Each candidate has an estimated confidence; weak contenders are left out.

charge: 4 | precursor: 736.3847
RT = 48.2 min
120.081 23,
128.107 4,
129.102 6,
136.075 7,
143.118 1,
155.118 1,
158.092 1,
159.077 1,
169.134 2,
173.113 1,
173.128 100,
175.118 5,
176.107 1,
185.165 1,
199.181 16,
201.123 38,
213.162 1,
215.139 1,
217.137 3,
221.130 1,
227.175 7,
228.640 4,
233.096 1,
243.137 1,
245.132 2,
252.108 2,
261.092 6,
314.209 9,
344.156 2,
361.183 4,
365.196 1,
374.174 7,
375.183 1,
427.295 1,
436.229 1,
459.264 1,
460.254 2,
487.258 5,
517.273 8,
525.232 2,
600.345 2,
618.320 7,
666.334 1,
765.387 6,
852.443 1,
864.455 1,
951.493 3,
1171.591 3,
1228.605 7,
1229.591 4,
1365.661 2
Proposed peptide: TVLIMELIHNIATQHGGYSVFTGVGER
Est. probability: 0.99
Mods: none; Chemical formula: C131H208N36O39S; Monoisotopic mass: 2941.5120 Da; Intensity explained: 89%; Cleavages seen: 14 of 26; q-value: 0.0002; Precursor neutral mass: 2941.510 Da; Order not fixed by the main ion series: T1-V2, M5-Q14, G17-Y18, G25-E26
Fragment annotation:
Imm-F	120.081
Imm-Y	136.075
y1-NH3	158.092
internal TG	159.077
a2	173.128
y1	175.118
internal VL-CO	185.165
internal LI-CO	199.181
b2	201.123
internal VL	213.162
internal IM-CO	217.137
internal LI	227.175
internal ME-CO	233.096
internal IM	245.132
internal HN	252.108
internal ME	261.092
b3	314.209
y3-NH3	344.156
y3	361.183
internal IHN	365.196
internal IME	374.174
b4	427.295
internal HNIA	436.229
y4	460.254
internal LIME	487.258
y5	517.273
y6	618.320
y7	765.387
y8	864.455
y9	951.493
y11	1171.591
y12	1228.605
y13	1365.661

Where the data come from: Cleavage enzyme: trypsin. Instrument = Q Exactive HF; fragmentation = HCD.